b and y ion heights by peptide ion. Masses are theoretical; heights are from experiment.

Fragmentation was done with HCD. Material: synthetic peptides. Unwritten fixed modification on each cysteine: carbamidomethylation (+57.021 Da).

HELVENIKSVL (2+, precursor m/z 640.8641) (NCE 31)
132.102	193	y1
231.170	158	y2
267.109	939	b2
380.193	301	b3
446.297	385	y4
479.261	367	b4
525.783	727	b9 2+
608.304	312	b5
722.347	876	b6
835.431	999	b7

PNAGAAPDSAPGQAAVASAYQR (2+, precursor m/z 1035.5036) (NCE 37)
175.119	126	y1
212.103	541	b2
283.140	515	b3
303.178	34	y2
340.162	241	b4
411.199	254	b5
466.241	62	y3
482.236	163	b6
537.278	58	y4
609.815	39	y12 2+
624.310	126	y5
694.315	16	b8
695.347	196	y6
781.348	22	b9
794.416	109	y7
852.385	18	b10
865.453	152	y8
894.437	20	y19 2+
936.490	156	y9
1064.548	41	y10
1121.570	98	y11
1218.623	999	y12
1289.660	145	y13
1376.692	486	y14
1491.719	69	y15
1588.771	778	y16
1659.808	119	y17
1730.846	34	y18
1787.867	44	y19
1858.904	18	y20

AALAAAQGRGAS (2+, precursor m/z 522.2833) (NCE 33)
106.050	19	y1
143.081	234	b2
177.087	8	y2
234.108	7	y3
256.166	821	b3
288.148	24	y6 2+
323.667	36	y7 2+
327.203	340	b4
359.186	30	y8 2+
390.210	30	y4
394.704	26	y9 2+
398.240	140	b5
434.243	11	b10 2+
447.231	331	y5
451.246	42	y10 2+
469.277	41	b6
469.762	3	b11 2+
486.765	4	y11 2+
575.290	352	y6
597.336	7	b7
646.327	784	y7
654.357	3	b8
717.364	999	y8
788.401	774	y9
810.458	19	b9
867.480	13	b10
901.485	125	y10
938.517	7	b11
972.522	12	y11

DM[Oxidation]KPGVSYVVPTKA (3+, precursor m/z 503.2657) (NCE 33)
208.629	93	y4 2+
218.150	435	y2
258.163	43	y5 2+
263.070	73	b2
319.198	117	y3
366.173	18	b7 2+
391.165	21	b3
416.250	999	y4
447.705	48	b8 2+
497.239	10	b9 2+
515.319	322	y5
545.239	27	b5
559.316	11	y11 2+
614.387	96	y6
623.364	20	y12 2+
644.307	56	b6
731.339	70	b7
864.483	19	y8
894.403	116	b8
993.471	45	b9

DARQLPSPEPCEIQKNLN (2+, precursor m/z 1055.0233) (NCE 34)
133.061	37	y1
246.145	45	y2
343.172	184	b3
360.188	32	y3
471.231	213	b4
488.283	326	y4
497.751	15	b9 2+
584.315	769	b5
616.341	121	y5
626.293	24	b11 2+
681.368	84	b6
690.814	112	b12 2+
729.425	33	y6
747.356	48	b13 2+
768.400	452	b7
811.386	40	b14 2+
875.433	120	b15 2+
883.941	25	y15 2+
932.455	633	b16 2+
988.997	345	b17 2+
994.495	999	b9
997.510	70	y17 2+
1115.551	123	y9
1251.579	59	b11
1341.647	38	y11
1380.621	233	b12
1493.705	87	b13
1525.732	23	y13
1621.764	53	b14

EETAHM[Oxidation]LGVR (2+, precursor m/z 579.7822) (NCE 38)
175.119	999	y1
259.092	343	b2
364.697	299	y6 2+
444.293	390	y4
515.261	601	y9 2+
728.387	513	y6

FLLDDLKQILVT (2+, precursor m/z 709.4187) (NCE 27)
120.066	142	y1
219.134	537	y2
261.160	687	b2
332.218	54	y3
374.244	96	b3
487.271	212	b8 2+
489.271	98	b4
543.813	465	b9 2+
573.361	23	y5
579.342	77	y10 2+
600.355	174	b10 2+
604.298	132	b5
635.884	55	y11 2+
649.890	41	b11 2+
701.456	91	y6
717.382	204	b6
814.540	43	y7
845.477	119	b7
929.567	58	y8
973.535	559	b8
1044.594	186	y9
1086.619	964	b9
1157.678	290	y10
1199.703	999	b10
1298.772	74	b11

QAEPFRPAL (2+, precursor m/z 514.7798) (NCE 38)
132.102	52	y1
200.103	107	b2
203.139	15	y2
300.192	138	y3
329.146	60	b3
350.711	151	y6 2+
413.714	9	b7 2+
449.233	45	b8 2+
456.293	127	y4
603.361	268	y5
700.414	999	y6
829.457	228	y7
900.494	108	y8